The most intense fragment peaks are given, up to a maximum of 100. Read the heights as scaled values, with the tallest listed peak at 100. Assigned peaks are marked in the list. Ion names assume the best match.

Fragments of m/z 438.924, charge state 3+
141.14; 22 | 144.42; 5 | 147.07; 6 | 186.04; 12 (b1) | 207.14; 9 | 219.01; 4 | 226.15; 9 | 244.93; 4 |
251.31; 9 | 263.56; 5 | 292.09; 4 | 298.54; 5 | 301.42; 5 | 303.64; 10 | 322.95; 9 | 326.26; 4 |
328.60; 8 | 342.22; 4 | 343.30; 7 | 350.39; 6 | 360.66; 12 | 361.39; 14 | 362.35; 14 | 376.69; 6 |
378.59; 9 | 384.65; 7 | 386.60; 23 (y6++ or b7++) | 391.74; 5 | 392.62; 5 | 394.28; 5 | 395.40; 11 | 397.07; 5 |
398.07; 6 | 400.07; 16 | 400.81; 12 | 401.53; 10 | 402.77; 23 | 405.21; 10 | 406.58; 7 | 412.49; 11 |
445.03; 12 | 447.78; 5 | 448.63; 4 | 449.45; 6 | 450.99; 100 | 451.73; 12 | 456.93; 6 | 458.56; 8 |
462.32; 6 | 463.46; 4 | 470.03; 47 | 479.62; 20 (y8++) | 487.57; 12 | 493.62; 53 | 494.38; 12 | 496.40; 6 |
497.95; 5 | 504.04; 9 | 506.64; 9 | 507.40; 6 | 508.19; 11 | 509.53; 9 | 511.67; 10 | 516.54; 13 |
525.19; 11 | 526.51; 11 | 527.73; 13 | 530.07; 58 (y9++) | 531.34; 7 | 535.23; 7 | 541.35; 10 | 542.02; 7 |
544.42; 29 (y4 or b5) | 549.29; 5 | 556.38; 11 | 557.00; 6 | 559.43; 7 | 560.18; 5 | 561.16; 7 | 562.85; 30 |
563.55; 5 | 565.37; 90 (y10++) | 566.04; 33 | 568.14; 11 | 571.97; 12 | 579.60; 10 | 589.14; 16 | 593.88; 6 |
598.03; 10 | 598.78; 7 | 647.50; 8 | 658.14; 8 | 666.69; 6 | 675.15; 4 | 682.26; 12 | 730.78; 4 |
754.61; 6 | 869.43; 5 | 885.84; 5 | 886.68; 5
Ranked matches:
1. (+57.02)-KATADNLIKQR (prob. 0.50)
2. K(+57.02)ATADNLIKQR (prob. 0.40)
Localization is not certain.
Protein match: Enoyl-CoA delta isomerase 1, mitochondrial (Eci1, P42125) | Organism: Mus musculus | Precursor neutral mass: 1313.750 Da

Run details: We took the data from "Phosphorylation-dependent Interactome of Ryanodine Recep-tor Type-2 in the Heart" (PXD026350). The sample comes from Mus musculus. Recorded for this sample: material: heart ventricle lysate. Digest: trypsin. Instrument: LTQ Orbitrap Discovery (fragmentation by CID). MS2 resolution: low (0.5 m/z tolerance).